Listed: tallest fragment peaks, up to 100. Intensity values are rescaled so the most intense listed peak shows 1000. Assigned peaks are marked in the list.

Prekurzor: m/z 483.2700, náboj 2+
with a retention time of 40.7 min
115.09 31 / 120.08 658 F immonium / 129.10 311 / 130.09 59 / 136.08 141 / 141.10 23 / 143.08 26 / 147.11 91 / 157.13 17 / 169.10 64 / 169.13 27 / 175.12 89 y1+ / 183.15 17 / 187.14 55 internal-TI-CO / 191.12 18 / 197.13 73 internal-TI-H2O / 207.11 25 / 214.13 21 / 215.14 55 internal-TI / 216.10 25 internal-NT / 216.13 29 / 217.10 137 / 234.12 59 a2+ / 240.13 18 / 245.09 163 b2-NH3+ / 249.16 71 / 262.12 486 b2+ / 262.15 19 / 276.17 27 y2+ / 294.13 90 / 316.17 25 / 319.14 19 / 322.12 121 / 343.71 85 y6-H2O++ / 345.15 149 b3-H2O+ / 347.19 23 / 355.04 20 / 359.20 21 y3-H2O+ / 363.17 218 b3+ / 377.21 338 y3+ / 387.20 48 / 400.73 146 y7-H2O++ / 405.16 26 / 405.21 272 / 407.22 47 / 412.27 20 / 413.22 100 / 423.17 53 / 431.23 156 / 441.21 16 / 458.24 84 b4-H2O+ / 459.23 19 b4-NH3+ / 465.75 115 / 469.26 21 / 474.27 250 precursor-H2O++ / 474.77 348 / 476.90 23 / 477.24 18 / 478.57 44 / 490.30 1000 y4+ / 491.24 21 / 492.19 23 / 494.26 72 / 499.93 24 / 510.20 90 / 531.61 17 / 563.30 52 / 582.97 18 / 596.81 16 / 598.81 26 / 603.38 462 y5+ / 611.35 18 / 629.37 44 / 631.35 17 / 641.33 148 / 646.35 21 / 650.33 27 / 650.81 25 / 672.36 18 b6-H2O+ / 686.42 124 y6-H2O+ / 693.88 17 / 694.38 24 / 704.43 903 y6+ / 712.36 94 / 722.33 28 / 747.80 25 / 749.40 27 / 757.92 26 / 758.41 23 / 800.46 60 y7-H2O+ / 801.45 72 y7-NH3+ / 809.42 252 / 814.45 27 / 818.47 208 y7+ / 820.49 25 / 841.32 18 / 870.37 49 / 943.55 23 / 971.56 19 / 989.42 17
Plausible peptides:
- FNTILTTR	strong
Formula: C43H72N12O13
Theoretical neutral mass: 964.5342 Da
Precursor error: -9.0 ppm
Explained intensity: 59%
Bond coverage: 7 of 7
Protein: Annexin A1 (ANXA1, P04083)
Protein's organism: Homo sapiens
Neutral mass: 964.525 Da

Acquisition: The biological source of the sample is Homo sapiens. Fragmentation method: HCD.